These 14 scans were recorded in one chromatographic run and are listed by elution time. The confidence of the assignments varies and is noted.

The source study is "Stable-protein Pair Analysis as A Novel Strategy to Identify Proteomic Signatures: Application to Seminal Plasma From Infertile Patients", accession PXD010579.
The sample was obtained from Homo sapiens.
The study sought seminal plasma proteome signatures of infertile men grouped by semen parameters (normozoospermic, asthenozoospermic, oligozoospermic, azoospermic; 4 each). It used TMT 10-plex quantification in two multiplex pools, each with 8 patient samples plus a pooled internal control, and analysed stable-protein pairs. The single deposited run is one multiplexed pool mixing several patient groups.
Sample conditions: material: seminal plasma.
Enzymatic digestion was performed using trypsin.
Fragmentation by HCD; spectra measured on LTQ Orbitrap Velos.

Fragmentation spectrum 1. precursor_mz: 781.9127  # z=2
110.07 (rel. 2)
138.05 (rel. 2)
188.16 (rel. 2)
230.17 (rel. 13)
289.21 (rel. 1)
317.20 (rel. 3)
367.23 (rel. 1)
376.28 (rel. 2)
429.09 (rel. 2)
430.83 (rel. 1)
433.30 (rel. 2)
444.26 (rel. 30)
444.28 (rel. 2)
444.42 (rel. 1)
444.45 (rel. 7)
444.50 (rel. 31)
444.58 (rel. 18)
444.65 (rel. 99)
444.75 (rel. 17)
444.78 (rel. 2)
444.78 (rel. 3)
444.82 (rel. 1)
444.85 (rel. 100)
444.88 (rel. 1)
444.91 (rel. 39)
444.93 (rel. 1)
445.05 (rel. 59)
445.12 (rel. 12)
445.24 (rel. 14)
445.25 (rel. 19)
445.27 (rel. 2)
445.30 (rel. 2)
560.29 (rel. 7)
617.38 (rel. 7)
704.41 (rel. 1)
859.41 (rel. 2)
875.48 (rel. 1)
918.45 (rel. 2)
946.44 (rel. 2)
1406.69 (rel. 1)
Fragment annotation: [(230.17, "whole tag"), (560.29, "b3"), (617.38, "y4"), (317.20, "b1"), (859.41, "b6"), (376.28, "y1"), (433.30, "y2"), (918.45, "a7"), (946.44, "b7"), (875.48, "y7"), (289.21, "a1"), (704.41, "y5")]
Top hit: [+229.1629]-SQDQGNSPSGK[+229.1629] [90%]
PTMs: a TMT 6/10/11-plex tag on the N-terminus and a TMT 6/10/11-plex tag on K11; Monoisotopic mass: 1561.8102 Da; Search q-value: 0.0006; Termini: one end was not made by the enzyme

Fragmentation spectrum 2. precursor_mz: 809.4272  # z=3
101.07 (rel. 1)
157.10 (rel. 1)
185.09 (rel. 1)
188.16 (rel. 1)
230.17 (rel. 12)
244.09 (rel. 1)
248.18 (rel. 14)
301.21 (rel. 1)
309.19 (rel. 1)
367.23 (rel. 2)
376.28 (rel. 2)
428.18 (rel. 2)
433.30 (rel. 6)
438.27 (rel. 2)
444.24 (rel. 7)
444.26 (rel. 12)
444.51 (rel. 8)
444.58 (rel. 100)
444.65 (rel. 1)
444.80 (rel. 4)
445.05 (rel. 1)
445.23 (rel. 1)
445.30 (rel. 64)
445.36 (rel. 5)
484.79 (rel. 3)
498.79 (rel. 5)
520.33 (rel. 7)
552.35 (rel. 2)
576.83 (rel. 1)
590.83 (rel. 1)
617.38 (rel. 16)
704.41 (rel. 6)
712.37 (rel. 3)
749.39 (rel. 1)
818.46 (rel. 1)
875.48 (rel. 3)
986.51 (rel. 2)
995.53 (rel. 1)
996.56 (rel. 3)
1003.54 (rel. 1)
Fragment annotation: [(617.38, "y4"), (230.17, "whole tag"), (520.33, "y3"), (433.30, "y2"), (704.41, "y5"), (875.48, "y7"), (376.28, "y1"), (438.27, "b2"), (986.51, "y8-NH3"), (818.46, "y6"), (101.07, "imm. Q"), (1003.54, "y8"), (301.21, "b1"), (309.19, "y4^2+")]
Top hit: [+229.1629]-AHRGTQNPSQDQGNSPSGK[+229.1629] picked at isotope +2 [65%]; alternatively [+229.1629]-AHRGTQN[+0.9840]PSQDQGNSPSGK[+229.1629] picked at isotope +1 [15%]; alternatively [+229.1629]-AHRGTQ[+0.9840]NPSQDQGNSPSGK[+229.1629] picked at isotope +1 [5%]

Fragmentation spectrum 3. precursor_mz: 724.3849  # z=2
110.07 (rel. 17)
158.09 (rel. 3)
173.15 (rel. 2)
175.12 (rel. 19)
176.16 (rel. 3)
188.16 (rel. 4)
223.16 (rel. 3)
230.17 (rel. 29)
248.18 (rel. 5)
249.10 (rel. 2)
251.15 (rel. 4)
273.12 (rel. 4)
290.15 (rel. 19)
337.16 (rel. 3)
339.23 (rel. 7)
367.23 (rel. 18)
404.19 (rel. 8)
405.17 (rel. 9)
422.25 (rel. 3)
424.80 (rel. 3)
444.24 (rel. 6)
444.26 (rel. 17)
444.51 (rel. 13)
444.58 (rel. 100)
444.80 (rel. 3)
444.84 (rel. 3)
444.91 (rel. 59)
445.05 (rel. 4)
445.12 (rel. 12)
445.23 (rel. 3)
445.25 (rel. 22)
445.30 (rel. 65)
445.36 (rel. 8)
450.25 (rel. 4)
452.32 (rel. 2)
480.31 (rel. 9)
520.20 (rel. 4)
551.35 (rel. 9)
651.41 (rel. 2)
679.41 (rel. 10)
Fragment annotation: [(230.17, "whole tag"), (175.12, "y1"), (290.15, "y2"), (367.23, "b1"), (110.07, "imm. H"), (679.41, "b4"), (480.31, "b2"), (405.17, "y3"), (551.35, "b3"), (339.23, "a1"), (273.12, "y2-NH3"), (450.25, "int LAQH"), (337.16, "int AQH"), (158.09, "y1-NH3"), (651.41, "a4"), (452.32, "a2")]
Top hit: [+229.1629]-HLAQHLNN[+0.9840]DR [80%]; alternatively [+229.1629]-HLAQHLN[+0.9840]NDR [15%]

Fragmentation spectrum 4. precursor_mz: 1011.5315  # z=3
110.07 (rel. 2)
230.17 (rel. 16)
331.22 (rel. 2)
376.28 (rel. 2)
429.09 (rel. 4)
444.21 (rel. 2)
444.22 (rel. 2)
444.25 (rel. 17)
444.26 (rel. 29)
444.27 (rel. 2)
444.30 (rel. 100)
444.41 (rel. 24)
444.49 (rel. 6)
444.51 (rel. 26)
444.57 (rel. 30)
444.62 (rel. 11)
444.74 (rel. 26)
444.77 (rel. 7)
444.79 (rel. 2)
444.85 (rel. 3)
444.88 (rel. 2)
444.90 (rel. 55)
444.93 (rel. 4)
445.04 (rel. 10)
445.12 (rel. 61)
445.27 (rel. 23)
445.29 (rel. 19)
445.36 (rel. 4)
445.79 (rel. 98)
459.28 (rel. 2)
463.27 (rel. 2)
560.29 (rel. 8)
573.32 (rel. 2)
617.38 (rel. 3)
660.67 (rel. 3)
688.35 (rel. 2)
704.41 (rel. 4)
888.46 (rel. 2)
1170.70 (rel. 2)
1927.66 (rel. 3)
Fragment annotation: [(230.17, "whole tag"), (560.29, "b3"), (688.35, "b4"), (1170.70, "y6"), (110.07, "imm. H"), (888.46, "b6"), (376.28, "y1")]
Top hit: [+229.1629]-SQN[+0.9840]QVTIHSQDQEHGHK[+229.1629]ENK[+229.1629] [85%]
PTMs: a TMT 6/10/11-plex tag on the N-terminus, deamidation on N3, a TMT 6/10/11-plex tag on K17 and a TMT 6/10/11-plex tag on K20; Monoisotopic mass: 3031.5680 Da; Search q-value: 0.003

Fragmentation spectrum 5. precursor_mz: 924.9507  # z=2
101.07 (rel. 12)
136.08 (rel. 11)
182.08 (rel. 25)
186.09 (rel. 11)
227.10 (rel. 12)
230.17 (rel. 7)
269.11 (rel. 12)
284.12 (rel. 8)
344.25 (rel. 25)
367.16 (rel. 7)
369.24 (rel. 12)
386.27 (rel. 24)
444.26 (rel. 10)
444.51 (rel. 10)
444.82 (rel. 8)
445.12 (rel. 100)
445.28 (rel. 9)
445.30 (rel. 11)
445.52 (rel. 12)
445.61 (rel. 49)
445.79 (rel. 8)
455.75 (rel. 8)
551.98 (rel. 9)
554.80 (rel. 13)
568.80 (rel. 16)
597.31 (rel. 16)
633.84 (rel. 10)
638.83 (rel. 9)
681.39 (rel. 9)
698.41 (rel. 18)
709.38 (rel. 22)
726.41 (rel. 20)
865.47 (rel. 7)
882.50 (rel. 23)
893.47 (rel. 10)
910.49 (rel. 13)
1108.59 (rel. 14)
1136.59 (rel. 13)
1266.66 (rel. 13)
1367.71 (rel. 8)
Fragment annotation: [(182.08, "y1"), (386.27, "b1"), (882.50, "a7"), (709.38, "b5-NH3"), (726.41, "b5"), (698.41, "a5"), (568.80, "b9^2+"), (597.31, "b10^2+"), (1108.59, "a9"), (910.49, "b7"), (1136.59, "b9"), (101.07, "imm. Q"), (269.11, "y2"), (136.08, "imm. Y"), (893.47, "b7-NH3"), (638.83, "b11-H2O^2+"), (284.12, "int GEP"), (230.17, "whole tag")]
Top hit: [+229.1629]-RPGGEPSPEGTTGQSY [90%]
PTMs: a TMT 6/10/11-plex tag on the N-terminus; Monoisotopic mass: 1847.8853 Da; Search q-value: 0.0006; Termini: one end was not made by the enzyme

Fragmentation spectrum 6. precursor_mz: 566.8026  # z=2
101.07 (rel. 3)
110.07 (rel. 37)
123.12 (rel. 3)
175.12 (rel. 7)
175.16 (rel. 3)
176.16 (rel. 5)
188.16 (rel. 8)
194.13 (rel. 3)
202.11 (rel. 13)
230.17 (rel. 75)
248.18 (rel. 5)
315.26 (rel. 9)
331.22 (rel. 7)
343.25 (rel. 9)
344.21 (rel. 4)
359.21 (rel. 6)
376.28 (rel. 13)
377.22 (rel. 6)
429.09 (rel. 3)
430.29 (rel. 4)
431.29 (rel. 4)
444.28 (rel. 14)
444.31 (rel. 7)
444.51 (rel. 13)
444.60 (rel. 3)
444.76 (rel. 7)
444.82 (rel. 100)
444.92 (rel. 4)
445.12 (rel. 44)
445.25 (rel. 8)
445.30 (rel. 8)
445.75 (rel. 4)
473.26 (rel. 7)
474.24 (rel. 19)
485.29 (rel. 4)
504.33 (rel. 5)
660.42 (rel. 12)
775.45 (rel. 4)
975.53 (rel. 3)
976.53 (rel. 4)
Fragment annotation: [(230.17, "whole tag"), (175.12, "y1"), (344.21, "b1")]
Top hit: [+229.1629]-NIGPDTMR [25%]

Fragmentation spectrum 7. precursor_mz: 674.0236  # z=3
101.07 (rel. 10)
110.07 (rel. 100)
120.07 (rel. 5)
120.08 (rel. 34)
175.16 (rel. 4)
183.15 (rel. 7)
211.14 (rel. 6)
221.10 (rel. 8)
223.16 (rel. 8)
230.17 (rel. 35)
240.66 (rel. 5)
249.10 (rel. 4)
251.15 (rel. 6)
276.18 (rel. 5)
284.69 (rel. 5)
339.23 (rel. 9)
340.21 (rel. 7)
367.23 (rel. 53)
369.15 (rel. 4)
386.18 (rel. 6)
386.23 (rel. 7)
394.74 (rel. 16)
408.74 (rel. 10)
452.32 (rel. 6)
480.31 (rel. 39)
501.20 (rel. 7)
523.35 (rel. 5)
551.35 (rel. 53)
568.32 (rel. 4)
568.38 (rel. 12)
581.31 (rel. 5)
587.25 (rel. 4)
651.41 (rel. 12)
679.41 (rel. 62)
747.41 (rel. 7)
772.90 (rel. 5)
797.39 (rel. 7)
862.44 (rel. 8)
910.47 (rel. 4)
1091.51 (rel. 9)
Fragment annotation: [(110.07, "imm. H"), (679.41, "b4"), (551.35, "b3"), (367.23, "b1"), (480.31, "b2"), (230.17, "whole tag"), (120.08, "imm. F"), (651.41, "a4"), (101.07, "imm. Q"), (408.74, "b5^2+"), (339.23, "a1"), (1091.51, "y9"), (862.44, "y7"), (223.16, "int HL-CO"), (183.15, "int PL-CO"), (501.20, "int NN[+0.9840]DR"), (340.21, "b4^2+"), (747.41, "y6"), (211.14, "int PL"), (386.18, "int DRN"), (452.32, "a2"), (251.15, "int HL"), (276.18, "b3^2+"), (240.66, "b2^2+"), (120.07, "y1"), (523.35, "a3")]
Top hit: [+229.1629]-HLAQHLNN[+0.9840]DRNPLFT [60%]; alternatively [+229.1629]-HLAQHLN[+0.9840]NDRNPLFT [35%]

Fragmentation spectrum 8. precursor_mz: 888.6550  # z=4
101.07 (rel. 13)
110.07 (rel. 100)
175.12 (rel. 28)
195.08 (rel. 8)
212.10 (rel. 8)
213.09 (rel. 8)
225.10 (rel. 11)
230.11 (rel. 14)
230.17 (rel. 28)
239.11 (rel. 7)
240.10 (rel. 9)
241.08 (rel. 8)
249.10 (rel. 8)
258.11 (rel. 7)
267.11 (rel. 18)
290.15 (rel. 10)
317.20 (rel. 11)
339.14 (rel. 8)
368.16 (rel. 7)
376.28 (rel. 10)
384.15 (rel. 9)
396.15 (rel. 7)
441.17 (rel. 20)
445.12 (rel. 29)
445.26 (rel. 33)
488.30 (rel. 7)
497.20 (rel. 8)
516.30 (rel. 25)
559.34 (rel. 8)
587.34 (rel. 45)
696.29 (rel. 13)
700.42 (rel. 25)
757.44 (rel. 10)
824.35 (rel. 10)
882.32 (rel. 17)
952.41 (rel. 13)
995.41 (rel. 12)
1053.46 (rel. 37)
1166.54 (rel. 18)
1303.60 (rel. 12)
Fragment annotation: [(110.07, "imm. H"), (1053.46, "y8"), (175.12, "y1"), (441.17, "b8-H2O^2+"), (1166.54, "y9"), (267.11, "int EH"), (882.32, "b8-NH3"), (230.11, "a2"), (952.41, "y7"), (696.29, "y5"), (101.07, "a1"), (995.41, "b9-NH3"), (1303.60, "y10"), (225.10, "int SH"), (824.35, "y6"), (290.15, "y2"), (384.15, "b7-H2O^2+"), (240.10, "b2-H2O"), (241.08, "b2-NH3"), (249.10, "int EH-H2O"), (497.20, "int TEHE"), (339.14, "int SHN"), (258.11, "b2"), (368.16, "int TEH"), (396.15, "int EHE"), (239.11, "int EH-CO")]
Top hit: QESSESHNIVITEHEVAQDDHLTQQYNEDR [90%]
PTMs: none; Monoisotopic mass: 3550.5833 Da; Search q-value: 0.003

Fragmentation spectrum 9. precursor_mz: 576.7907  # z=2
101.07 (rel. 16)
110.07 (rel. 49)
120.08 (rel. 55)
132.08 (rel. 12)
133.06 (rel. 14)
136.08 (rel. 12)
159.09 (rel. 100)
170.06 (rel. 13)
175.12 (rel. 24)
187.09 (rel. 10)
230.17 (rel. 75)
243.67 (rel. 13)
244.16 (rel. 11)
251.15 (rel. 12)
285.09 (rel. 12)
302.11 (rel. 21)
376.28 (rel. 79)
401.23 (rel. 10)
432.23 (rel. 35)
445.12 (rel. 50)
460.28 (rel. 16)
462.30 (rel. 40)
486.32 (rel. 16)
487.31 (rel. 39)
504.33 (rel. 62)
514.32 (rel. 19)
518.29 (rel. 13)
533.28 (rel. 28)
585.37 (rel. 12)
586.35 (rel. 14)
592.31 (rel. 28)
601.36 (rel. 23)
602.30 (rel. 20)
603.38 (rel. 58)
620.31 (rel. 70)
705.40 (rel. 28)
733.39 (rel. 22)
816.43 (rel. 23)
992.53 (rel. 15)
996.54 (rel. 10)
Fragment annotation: [(159.09, "imm. W"), (230.17, "whole tag"), (620.31, "b4"), (432.23, "b2"), (592.31, "a4"), (705.40, "a5"), (533.28, "b3"), (816.43, "b6-H2O"), (733.39, "b5"), (302.11, "y2-NH3"), (602.30, "b4-H2O"), (133.06, "y1")]
Top hit: [+229.1629]-SDTSLTWN [95%]
PTMs: a TMT 6/10/11-plex tag on the N-terminus; Monoisotopic mass: 1151.5662 Da; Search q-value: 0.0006; Termini: one end was not made by the enzyme

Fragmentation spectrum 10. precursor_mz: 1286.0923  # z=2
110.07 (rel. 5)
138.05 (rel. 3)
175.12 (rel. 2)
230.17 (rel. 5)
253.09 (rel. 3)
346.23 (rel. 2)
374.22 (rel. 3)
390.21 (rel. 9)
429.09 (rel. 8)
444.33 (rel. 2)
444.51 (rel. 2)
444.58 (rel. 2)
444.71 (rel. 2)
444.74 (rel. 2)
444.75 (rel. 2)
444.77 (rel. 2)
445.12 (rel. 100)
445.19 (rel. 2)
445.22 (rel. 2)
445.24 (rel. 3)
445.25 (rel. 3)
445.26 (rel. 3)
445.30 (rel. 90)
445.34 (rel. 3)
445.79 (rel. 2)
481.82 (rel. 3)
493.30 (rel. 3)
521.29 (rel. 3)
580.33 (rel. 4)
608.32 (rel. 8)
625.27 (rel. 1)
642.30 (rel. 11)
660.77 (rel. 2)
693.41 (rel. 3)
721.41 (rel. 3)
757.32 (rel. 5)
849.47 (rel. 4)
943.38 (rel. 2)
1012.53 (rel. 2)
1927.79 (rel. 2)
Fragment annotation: [(642.30, "y5"), (390.21, "y3"), (608.32, "b4"), (757.32, "y6"), (230.17, "whole tag"), (110.07, "imm. H"), (580.33, "a4"), (849.47, "b6"), (493.30, "a3"), (521.29, "b3"), (721.41, "b5"), (693.41, "a5"), (374.22, "b2"), (943.38, "y8"), (1012.53, "b7"), (175.12, "y1"), (346.23, "a2"), (625.27, "y5-NH3")]
Top hit: [+229.1629]-GSFSIQYTYHVDAN[+0.9840]DHDQSR picked at isotope +1 [90%]
PTMs: a TMT 6/10/11-plex tag on the N-terminus and deamidation on N14; Monoisotopic mass: 2569.1672 Da

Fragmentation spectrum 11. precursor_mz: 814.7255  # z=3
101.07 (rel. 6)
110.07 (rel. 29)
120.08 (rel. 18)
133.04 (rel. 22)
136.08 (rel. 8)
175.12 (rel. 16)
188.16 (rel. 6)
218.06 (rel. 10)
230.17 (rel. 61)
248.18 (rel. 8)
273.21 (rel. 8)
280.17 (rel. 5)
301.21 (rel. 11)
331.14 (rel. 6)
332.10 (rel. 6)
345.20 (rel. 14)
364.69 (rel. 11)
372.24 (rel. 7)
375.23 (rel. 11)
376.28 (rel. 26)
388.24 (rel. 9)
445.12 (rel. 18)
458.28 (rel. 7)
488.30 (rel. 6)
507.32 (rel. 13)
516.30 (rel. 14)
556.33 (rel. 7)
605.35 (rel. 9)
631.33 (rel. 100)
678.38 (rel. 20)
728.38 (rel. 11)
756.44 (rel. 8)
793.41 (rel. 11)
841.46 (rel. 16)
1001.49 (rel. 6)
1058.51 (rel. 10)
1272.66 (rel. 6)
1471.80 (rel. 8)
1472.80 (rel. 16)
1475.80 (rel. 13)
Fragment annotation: [(631.33, "b4"), (230.17, "whole tag"), (376.28, "y1"), (133.04, "imm. C(cam)"), (678.38, "y4"), (120.08, "imm. F"), (841.46, "b6"), (516.30, "b3"), (507.32, "y2"), (728.38, "b5"), (793.41, "y5"), (301.21, "b1"), (1058.51, "b8"), (218.06, "int C[+57.0215]G"), (388.24, "b2"), (273.21, "a1"), (331.14, "int LC[+57.0215]G"), (101.07, "imm. Q"), (332.10, "int C[+57.0215]GN"), (1001.49, "b7"), (488.30, "a3")]
Top hit: [+229.1629]-ASQDPLC[+57.0215]GLC[+57.0215]GNFN[+0.9840]GNMK[+229.1629] [98%]
PTMs: a TMT 6/10/11-plex tag on the N-terminus, carbamidomethylation on C7, carbamidomethylation on C10, deamidation on N14 and a TMT 6/10/11-plex tag on K18; Monoisotopic mass: 2441.1543 Da; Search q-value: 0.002

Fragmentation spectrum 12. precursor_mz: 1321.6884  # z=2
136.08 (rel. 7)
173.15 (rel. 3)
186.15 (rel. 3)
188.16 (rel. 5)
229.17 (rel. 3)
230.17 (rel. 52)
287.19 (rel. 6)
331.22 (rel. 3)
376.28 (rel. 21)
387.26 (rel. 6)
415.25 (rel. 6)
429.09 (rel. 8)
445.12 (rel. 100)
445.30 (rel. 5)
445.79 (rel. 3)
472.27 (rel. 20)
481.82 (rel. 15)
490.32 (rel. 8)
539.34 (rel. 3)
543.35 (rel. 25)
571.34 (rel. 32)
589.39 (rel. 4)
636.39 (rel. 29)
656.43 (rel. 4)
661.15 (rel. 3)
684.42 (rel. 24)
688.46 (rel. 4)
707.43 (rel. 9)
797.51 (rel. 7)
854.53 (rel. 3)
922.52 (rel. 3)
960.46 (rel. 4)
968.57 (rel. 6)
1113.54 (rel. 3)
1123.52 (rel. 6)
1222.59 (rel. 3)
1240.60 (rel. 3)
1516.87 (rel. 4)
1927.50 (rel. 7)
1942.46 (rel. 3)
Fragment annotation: [(230.17, "whole tag"), (571.34, "b4"), (636.39, "y3"), (543.35, "a4"), (684.42, "b5"), (376.28, "y1"), (472.27, "b3"), (707.43, "y4"), (136.08, "imm. Y"), (797.51, "b6"), (968.57, "b8"), (287.19, "b1"), (415.25, "b2"), (387.26, "a2"), (656.43, "a5"), (854.53, "b7"), (539.34, "y2"), (922.52, "y7")]
Top hit: [+229.1629]-GQGVLIGNWTGDYEGGTAPYK[+229.1629] picked at isotope +1 [99%]
PTMs: a TMT 6/10/11-plex tag on the N-terminus and a TMT 6/10/11-plex tag on K21; Monoisotopic mass: 2640.3590 Da; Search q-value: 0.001

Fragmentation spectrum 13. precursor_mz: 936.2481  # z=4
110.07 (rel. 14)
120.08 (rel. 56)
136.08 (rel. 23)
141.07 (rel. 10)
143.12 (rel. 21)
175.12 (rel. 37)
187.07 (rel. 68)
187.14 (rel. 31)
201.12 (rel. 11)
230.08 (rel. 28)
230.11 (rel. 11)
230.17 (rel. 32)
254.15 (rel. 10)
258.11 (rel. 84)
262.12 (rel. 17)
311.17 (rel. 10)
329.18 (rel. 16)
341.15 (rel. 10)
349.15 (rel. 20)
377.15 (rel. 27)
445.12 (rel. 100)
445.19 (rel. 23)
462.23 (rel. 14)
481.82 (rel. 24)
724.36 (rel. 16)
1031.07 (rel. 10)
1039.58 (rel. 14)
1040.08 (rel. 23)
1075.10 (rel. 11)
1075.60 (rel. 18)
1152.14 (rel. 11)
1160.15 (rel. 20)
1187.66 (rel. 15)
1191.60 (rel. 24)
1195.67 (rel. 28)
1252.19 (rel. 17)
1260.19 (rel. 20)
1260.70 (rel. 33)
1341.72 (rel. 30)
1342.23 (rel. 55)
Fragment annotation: [(258.11, "b3"), (187.07, "b2"), (120.08, "imm. F"), (1342.23, "y22^2+ isotope"), (175.12, "y1"), (1260.70, "y21^2+ isotope"), (230.17, "whole tag"), (1341.72, "y22^2+"), (1195.67, "y20^2+"), (230.08, "int DGG"), (377.15, "int DGGF"), (1191.60, "y11"), (136.08, "imm. Y"), (1040.08, "y16^2+ isotope"), (1160.15, "y19^2+"), (1260.19, "y21^2+"), (1075.60, "y17^2+ isotope"), (262.12, "int GGF"), (724.36, "y6"), (462.23, "y4"), (1039.58, "y16^2+"), (201.12, "int VT"), (230.11, "a3"), (1075.10, "y17^2+"), (1031.07, "y16-NH3^2+")]
Top hit: ADAVTLDGGFIYEAGLAPYK[+229.1629]LRPVAAEVYGTER [90%]
PTMs: a TMT 6/10/11-plex tag on K20; Monoisotopic mass: 3740.9617 Da; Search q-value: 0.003

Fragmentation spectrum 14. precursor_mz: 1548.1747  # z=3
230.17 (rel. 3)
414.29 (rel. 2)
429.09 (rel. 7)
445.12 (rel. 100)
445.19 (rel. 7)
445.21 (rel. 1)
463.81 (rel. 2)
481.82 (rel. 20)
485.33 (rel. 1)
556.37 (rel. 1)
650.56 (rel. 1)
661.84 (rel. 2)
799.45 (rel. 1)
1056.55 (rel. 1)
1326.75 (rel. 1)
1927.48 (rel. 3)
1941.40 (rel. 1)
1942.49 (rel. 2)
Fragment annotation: [(230.17, "whole tag"), (414.29, "b2"), (1056.55, "b9"), (485.33, "b3"), (556.37, "b4"), (799.45, "b6")]
Top hit: [+229.1629]-AIAANEADAVTLDAGLVYDAYLAPNNLK[+229.1629]PVVAEFYGSK[+229.1629] picked at isotope +1 [55%]